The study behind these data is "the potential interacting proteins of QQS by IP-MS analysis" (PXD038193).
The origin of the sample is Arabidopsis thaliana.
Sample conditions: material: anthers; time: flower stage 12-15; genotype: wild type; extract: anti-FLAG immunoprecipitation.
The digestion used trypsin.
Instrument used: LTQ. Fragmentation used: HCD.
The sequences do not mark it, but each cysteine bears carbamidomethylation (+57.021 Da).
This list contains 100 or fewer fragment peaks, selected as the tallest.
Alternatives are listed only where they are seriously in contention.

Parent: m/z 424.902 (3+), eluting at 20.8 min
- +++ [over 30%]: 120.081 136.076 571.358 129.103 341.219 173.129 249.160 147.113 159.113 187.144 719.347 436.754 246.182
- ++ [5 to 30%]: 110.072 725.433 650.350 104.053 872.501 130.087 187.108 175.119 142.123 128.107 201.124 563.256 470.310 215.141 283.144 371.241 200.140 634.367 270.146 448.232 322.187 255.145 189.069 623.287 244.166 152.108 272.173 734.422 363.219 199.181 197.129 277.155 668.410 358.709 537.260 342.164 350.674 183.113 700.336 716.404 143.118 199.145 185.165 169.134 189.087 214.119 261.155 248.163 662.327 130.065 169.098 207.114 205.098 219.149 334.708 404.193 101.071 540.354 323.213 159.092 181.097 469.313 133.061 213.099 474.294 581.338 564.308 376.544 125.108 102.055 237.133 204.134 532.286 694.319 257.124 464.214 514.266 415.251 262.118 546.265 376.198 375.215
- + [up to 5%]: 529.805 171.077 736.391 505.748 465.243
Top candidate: KGYDVHVIDVK
ID confidence: 0.95
Alternatives: none
PTMs: none; Molecular formula: C58H93N15O17; Monoisotopic mass: 1271.6874 Da; Cleavages seen: 5 of 10; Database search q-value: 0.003; Observed mass: 1271.684 Da; Residues the ladder does not order: K1-D4, V5-H6, I8-D9
Matched peaks: 147.113 = y_1+; 246.182 = y_2+; 474.294 = y_4+; 464.214 = b_4+; 700.336 = b_6+; 350.674 = b_6++; 514.266 = b_9++; 129.103 = y_1-H2O+; 130.087 = y_1-NH3+; 169.098 = b_2-NH3+; 546.265 = b_5-NH3+; 342.164 = b_6-NH3++; 448.232 = b_8-NH3++; 505.748 = b_9-NH3++; 110.072 = imm H; 136.076 = imm Y
Probable co-eluting peptide: LTSVFGGAAKPPK (3+, m/z 424.92): 215.141 = b_2+; 244.166 = y_2+; 341.219 = y_3+; 469.313 = y_4+; 540.354 = y_5+; 668.410 = y_7+; 725.433 = y_8+; 872.501 = y_9+